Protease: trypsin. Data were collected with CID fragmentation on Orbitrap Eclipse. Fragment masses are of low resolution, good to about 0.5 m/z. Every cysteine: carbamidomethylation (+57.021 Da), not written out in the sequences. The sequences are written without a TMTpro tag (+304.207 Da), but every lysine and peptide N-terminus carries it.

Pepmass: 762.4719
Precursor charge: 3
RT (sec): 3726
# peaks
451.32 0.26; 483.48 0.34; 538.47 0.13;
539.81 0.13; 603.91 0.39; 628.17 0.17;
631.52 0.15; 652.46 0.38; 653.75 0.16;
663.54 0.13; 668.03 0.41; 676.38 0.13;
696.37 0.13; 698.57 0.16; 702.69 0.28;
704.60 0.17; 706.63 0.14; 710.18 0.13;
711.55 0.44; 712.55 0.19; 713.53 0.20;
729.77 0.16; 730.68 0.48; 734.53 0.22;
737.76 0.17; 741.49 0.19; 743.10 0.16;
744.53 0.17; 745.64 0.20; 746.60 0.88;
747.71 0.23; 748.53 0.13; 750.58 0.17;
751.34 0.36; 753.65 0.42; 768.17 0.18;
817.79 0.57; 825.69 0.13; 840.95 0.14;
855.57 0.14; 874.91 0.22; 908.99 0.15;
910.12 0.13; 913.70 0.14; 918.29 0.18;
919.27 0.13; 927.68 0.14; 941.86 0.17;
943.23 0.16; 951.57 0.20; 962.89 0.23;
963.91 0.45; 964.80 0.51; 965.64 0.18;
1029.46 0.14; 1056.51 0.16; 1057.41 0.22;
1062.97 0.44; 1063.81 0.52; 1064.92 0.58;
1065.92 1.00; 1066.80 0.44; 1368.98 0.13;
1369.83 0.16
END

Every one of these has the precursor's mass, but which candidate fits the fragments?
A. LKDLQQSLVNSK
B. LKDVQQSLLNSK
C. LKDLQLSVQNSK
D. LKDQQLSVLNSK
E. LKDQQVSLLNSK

The answer is LKDLQQSLVNSK, option A. The matched b and y ions number 15 for A, 10 for B, 11 for C, 12 for D and 10 for E.

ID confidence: 0.99
Peak annotations:
  451.32 y1
  538.47 y2
  652.46 y3
  751.34 y4
  951.57 y6
  483.48 b3^2
  539.81 b4^2
  603.91 b5^2
  668.03 b6^2
  711.55 b7^2
  768.17 b8^2
  817.79 b9^2
  874.91 b10^2
  918.29 b11^2
  734.53 y4-NH3